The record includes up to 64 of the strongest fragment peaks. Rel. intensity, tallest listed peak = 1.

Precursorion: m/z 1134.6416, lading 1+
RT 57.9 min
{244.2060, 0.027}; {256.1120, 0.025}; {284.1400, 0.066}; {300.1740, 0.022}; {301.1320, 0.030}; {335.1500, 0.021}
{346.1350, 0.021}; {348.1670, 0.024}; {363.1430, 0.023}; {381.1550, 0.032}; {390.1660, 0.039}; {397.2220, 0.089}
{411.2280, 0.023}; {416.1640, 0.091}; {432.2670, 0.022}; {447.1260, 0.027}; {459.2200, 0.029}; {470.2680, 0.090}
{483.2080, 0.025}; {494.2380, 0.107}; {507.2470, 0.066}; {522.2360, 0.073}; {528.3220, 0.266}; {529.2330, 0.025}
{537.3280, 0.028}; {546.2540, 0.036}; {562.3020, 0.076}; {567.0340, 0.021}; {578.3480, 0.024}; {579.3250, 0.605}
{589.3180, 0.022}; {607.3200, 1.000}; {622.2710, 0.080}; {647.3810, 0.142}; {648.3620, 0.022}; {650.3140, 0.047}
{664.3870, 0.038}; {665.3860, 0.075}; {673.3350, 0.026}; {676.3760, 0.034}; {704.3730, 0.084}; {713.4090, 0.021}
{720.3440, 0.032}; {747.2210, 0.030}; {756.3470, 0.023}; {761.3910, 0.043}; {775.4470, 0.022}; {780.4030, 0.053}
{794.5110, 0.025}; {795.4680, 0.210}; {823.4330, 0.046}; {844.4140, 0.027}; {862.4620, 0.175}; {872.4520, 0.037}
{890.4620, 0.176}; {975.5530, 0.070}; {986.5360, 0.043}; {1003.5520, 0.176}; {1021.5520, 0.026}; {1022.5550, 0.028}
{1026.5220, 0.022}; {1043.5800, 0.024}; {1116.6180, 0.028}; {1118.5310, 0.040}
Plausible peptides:
1. LLQDHPWLL | firm
Mods: none; Molecular formula: C55H83N13O13; Calculated monoisotopic mass: 1133.6233 Da; Intensity explained: 66%; Bond coverage: 7 of 8; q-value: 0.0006; Source protein: ATP-citrate synthase (ACLY, P53396); Location: 43-51
Matched peaks: 528.3220 y4; 665.3860 y5; 780.4030 y6; 1021.5520 y8; 470.2680 b4; 607.3200 b5; 704.3730 b6; 890.4620 b7; 1003.5520 b8; 589.3180 b5-18; 872.4520 b7-18; 986.5360 b8-17; 579.3250 a5; 676.3760 a6; 862.4620 a7; 975.5530 a8; 1116.6180 precursor-18; 284.1400 int PW; 300.1740 int WL; 381.1550 int QDH; 397.2220 int PWL; 494.2380 int LQDH; 1022.5550 y8 iso1

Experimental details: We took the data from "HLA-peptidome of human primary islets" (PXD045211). The analysed material came from Homo sapiens. Conditions of this sample: material: pancreatic islets; clinical group: non-diabetic donor; treatment: none (untreated); extract: HLA class I-bound peptides (W6/32 immunoprecipitation). These peptides were analyzed without prior protease digestion. Tandem mass spectra were obtained on timsTOF SCP.